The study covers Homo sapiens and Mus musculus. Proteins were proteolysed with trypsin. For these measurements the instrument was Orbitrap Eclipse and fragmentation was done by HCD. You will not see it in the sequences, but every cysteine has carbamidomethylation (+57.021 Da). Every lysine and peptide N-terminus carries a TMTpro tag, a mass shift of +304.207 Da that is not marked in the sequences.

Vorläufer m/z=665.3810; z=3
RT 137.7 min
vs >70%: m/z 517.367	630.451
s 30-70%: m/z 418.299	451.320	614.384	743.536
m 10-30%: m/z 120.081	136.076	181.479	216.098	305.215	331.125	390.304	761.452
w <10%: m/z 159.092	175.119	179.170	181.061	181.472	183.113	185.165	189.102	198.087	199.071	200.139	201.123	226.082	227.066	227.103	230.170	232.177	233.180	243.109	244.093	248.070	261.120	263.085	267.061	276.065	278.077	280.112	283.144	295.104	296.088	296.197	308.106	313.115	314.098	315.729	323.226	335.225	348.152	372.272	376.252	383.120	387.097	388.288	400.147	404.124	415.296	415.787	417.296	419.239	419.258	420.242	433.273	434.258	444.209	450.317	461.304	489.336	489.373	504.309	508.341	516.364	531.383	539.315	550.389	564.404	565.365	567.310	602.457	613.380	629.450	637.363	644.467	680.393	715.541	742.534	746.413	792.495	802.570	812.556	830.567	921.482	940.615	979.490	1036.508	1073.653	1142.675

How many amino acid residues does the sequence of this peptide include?
It contains 11 residues.

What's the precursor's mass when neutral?
1993.121 Da, which is the difference m/z − 1.00728 multiplied by 3.

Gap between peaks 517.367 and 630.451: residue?
The distance between the peaks is 113.084, which fits the residue mass of leucine or isoleucine (L/I), 113.084.

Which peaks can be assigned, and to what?
- F immonium, 120.081
- Y immonium, 136.076
- int. LS-H2O, 183.113
- int. SQ-H2O, 198.087
- int. LS, 201.123
- int. SQ, 216.098
- int. QD, 244.093
- int. DC-CO, 248.070
- int. DC, 276.065
- int. CF-CO, 280.112
- whole tag, 305.215
- int. CF, 308.106
- int. SQD-H2O, 313.115
- int. SQD, 331.125
- a_1, 390.304
- int. QDC, 404.124
- b_1, 418.299
- int. LSQD, 444.209
- y_1, 451.320
- a_2, 489.373
- b_2, 517.367
- a_3, 602.457
- y_2, 614.384
- b_3, 630.451
- a_4, 715.541
- b_4, 743.536
- y_3, 761.452
- a_5, 802.570
- b_5-H2O, 812.556
- b_5, 830.567
- y_4, 921.482
- b_6-H2O, 940.615
- y_5, 1036.508
- b_7, 1073.653

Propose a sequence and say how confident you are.
LVILSQDCFYK
Confidence in the match: 0.99